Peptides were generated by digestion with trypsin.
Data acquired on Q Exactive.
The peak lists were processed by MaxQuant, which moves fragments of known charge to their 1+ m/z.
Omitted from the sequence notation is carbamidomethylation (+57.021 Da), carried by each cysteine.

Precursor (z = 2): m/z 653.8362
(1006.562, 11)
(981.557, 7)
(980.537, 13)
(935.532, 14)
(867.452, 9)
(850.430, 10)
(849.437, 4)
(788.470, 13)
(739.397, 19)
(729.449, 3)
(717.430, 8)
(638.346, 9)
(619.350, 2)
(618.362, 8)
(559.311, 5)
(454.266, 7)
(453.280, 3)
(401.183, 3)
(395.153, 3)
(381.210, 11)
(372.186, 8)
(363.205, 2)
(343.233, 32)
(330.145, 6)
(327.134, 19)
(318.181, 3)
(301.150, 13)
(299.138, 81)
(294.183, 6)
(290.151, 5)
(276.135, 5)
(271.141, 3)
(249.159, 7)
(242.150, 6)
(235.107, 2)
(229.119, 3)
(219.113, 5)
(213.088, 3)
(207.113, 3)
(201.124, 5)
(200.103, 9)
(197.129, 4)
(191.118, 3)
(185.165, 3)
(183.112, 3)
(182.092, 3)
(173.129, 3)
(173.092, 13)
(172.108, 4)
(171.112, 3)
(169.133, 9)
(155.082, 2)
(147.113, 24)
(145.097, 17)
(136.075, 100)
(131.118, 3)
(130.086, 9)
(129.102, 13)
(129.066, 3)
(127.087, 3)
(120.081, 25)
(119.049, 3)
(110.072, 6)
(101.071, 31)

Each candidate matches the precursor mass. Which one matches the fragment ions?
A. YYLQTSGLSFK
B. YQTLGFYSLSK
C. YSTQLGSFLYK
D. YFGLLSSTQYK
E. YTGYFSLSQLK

A, that is, YYLQTSGLSFK.

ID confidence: confident, 99%
Assignments:
* 101.071 = immonium Q
* 120.081 = immonium F
* 129.102 = y1-H2O
* 130.086 = y1-NH3
* 136.075 = immonium Y
* 147.113 = y1
* 171.112 = internal-GL
* 173.129 = internal-LS-CO
* 183.112 = internal-LS-H2O
* 201.124 = internal-LS
* 207.113 = internal-SF-CO
* 235.107 = internal-SF
* 242.150 = internal-LQ
* 294.183 = y2
* 299.138 = a2
* 327.134 = b2
* 363.205 = y3-H2O
* 381.210 = y3
* 638.346 = y6
* 739.397 = y7
* 849.437 = y8-H2O
* 850.430 = y8-NH3
* 867.452 = y8
* 980.537 = y9